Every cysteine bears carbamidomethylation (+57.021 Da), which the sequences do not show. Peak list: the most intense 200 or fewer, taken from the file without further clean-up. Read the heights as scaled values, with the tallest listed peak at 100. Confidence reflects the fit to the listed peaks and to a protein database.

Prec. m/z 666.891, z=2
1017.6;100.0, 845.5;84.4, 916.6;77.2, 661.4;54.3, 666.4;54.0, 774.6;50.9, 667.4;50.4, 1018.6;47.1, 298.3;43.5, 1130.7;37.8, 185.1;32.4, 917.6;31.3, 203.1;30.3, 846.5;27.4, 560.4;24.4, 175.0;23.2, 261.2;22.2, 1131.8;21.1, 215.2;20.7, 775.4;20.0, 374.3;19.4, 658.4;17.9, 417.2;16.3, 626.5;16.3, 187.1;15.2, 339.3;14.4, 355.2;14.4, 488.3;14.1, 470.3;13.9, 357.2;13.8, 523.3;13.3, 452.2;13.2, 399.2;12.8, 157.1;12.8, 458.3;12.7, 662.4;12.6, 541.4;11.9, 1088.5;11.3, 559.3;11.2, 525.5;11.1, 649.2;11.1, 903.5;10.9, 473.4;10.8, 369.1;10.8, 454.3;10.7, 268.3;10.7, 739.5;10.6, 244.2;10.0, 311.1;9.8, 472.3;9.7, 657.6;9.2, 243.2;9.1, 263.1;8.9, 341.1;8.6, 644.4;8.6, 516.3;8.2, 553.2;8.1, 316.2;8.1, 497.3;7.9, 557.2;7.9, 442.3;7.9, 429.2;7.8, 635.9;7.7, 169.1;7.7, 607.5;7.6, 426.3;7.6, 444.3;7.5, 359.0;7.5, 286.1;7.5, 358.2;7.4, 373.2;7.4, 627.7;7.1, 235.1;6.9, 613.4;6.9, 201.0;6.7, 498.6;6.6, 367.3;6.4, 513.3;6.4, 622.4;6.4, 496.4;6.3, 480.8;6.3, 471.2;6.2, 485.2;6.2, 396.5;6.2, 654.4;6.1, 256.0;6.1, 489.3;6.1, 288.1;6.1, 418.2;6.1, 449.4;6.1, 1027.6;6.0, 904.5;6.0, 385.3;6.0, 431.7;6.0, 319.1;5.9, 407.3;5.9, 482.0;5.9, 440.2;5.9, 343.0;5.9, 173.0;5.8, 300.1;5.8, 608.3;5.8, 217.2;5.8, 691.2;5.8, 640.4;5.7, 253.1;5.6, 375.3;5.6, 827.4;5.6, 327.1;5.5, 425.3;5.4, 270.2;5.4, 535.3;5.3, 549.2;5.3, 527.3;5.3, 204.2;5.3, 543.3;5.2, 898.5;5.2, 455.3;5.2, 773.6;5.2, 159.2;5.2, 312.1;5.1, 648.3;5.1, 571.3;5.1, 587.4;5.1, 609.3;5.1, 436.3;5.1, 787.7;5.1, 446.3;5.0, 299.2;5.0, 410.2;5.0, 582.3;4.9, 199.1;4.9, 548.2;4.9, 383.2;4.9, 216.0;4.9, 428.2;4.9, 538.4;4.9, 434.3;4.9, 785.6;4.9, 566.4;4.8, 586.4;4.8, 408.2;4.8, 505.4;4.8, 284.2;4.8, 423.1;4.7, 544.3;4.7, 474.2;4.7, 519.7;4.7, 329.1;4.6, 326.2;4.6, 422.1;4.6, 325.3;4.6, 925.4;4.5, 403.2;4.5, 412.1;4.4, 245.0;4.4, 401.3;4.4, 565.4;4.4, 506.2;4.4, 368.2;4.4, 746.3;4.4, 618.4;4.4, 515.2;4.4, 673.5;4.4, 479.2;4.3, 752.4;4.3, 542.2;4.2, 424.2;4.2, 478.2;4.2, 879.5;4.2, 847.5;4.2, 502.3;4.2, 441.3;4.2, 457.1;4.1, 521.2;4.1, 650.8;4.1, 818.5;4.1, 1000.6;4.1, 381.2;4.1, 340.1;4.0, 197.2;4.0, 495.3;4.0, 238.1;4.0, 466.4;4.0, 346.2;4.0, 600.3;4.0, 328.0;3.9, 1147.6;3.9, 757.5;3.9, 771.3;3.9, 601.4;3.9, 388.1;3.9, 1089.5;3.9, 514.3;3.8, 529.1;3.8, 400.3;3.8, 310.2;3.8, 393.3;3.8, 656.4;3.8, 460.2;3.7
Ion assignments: {"261.2": "y2 +NK", "374.3": "y3 +L", "473.4": "y4 +V", "560.4": "y5 +S", "661.4": "y6 +T", "774.6": "y7 +I", "845.5": "y8 +A", "916.6": "y9 +A", "1017.6": "y10 +T", "1130.7": "y11 +L", "203.1": "b2 +TT", "316.2": "b3 +L", "417.2": "b4 +T", "488.3": "b5 +A", "559.3": "b6 +A", "243.2": "y2-H2O", "244.2": "y2-NH3", "357.2": "y3-NH3", "185.1": "b2-H2O", "298.3": "b3-H2O", "399.2": "b4-H2O", "470.3": "b5-H2O", "541.4": "b6-H2O", "644.4": "y6-NH3 or a7", "375.3": "y3 iso1", "400.3": "b4-H2O iso1", "418.2": "b4 iso1", "474.2": "y4 iso1", "489.3": "b5 iso1", "542.2": "b6-H2O iso1", "662.4": "y6 iso1", "775.4": "y7 iso1", "846.5": "y8 iso1", "917.6": "y9 iso1", "1018.6": "y10 iso1", "1131.8": "y11 iso1"}
Rank 1: TTLTAAITSVLNK
Reliability: secure
Theoretical neutral mass: 1331.7660 Da
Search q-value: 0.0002
Measured neutral mass: 1331.767 Da
Order not fixed by the main ion series: N12-K13

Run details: The sample: organism: enrichment culture (Acetobacterium wieringae and Comamonas sp.); material: cells; medium: H2/bicarbonate minimal medium; treatment: isoprene; time: 10 days. Protease used: trypsin. Fragmentation by HCD; spectra measured on Orbitrap Fusion Lumos. Low-resolution MS/MS; allow 0.5 m/z on fragment masses.